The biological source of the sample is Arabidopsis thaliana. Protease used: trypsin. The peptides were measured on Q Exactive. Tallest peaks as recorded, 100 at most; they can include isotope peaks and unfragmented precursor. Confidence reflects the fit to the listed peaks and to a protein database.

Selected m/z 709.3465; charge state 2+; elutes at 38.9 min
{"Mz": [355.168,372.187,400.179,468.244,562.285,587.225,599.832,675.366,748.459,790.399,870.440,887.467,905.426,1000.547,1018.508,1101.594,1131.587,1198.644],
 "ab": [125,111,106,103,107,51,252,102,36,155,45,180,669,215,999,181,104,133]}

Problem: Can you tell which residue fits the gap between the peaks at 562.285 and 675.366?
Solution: Spacing 113.081 -> leucine or isoleucine (L/I), residue mass 113.084.

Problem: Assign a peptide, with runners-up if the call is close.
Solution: DGNILDDLNEATK
Confidence: 99%

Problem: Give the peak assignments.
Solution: a4 = 372.187 | b4 = 400.179 | y5 = 562.285 | y6 = 675.366 | y7 = 790.399 | y8 = 905.426 | y9 = 1018.508 | y10 = 1131.587

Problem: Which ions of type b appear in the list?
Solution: b4.

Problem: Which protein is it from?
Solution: Protein COLD-REGULATED 15A, chloroplastic (COR15A, Q42512), residues 54 to 66 (other genes whose proteins hold it: 2).

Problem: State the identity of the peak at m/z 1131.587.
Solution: m/z: 1131.587 | Ion: y10 | Description: the last 10 residues (ILDDLNEATK), charge 1+